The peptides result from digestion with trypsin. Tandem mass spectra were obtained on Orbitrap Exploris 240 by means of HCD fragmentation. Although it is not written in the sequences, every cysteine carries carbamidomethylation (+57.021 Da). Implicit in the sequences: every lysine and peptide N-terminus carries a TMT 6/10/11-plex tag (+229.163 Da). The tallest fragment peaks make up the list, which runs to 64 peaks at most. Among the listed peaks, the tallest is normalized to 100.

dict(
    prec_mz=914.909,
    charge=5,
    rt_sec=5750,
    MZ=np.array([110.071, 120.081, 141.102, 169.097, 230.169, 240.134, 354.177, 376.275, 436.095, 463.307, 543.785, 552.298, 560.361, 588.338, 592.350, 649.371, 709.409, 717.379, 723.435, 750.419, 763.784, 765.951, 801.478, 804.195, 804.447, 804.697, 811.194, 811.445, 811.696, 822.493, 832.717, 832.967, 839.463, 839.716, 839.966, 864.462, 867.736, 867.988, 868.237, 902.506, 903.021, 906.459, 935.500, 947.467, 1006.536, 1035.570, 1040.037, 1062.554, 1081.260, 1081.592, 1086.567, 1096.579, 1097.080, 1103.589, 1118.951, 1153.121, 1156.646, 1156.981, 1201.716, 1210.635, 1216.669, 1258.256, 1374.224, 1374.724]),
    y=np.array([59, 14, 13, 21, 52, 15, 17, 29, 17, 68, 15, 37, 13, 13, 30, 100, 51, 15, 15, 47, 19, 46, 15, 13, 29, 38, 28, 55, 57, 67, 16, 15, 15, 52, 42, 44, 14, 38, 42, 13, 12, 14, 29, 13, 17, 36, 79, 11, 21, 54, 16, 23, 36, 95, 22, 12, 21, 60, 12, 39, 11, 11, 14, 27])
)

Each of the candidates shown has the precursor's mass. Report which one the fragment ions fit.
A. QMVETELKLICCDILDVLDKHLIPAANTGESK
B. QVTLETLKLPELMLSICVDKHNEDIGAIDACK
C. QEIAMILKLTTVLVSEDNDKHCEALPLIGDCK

The answer is A. Series b and y, matched ions: 27 for A, 2 for B and 2 for C.

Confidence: confident
Peaks accounted for: 376.275 = y1, 463.307 = y2, 592.350 = y3, 649.371 = y4, 750.419 = y5, 864.462 = y6, 935.500 = y7, 1006.536 = y8, 1103.589 = y9, 552.298 = y9^2+, 1216.669 = y10, 588.338 = b3, 717.379 = b4, 947.467 = b6, 709.409 = b8^2+, 765.951 = b9^2+, 822.493 = b10^2+, 902.506 = b11^2+, 1040.037 = b13^2+, 1096.579 = b14^2+, 1153.121 = b15^2+, 1210.635 = b16^2+, 1374.224 = b19^2+, 1035.570 = b20^3+, 1081.260 = b21^3+, 1118.951 = b22^3+, 1156.646 = b23^3+, 1086.567 = y9-17, 543.785 = y9-17^2+, 141.102 = PA-28 internal, 169.097 = PA internal, 240.134 = PAA internal, 354.177 = PAAN internal, 436.095 = CCD internal, 723.435 = LDKH internal, 110.071 = immonium H, 230.169 = cleaved tag, 1081.592 = b21^3+ iso1, 1097.080 = b14^2+ iso1, 1156.981 = b23^3+ iso1, 1374.724 = b19^2+ iso1